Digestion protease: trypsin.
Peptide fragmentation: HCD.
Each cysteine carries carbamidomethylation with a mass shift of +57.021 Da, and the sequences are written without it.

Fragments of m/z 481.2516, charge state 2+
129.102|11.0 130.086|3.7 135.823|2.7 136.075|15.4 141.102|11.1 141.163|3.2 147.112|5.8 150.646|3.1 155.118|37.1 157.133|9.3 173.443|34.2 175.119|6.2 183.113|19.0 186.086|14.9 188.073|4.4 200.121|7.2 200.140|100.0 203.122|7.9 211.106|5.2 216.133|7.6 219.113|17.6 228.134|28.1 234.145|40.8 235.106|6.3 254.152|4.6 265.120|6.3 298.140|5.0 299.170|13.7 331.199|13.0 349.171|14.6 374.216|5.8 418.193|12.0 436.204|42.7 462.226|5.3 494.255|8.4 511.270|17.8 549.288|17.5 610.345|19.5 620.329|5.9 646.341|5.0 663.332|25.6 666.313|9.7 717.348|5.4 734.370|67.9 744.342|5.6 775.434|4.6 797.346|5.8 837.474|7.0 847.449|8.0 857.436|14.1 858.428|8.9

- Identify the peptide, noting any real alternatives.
  NLANISDSK (confidence 99%)

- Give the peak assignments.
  [(147.11, "y1"), (234.15, "y2"), (349.17, "y3"), (436.20, "y4"), (549.29, "y5"), (663.33, "y6"), (734.37, "y7"), (847.45, "y8"), (228.13, "b2"), (299.17, "b3"), (129.10, "y1-18"), (130.09, "y1-17"), (216.13, "y2-18"), (418.19, "y4-18"), (717.35, "y7-17"), (211.11, "b2-17"), (200.14, "a2"), (186.09, "internal AN")]

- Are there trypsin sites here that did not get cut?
  No site was missed.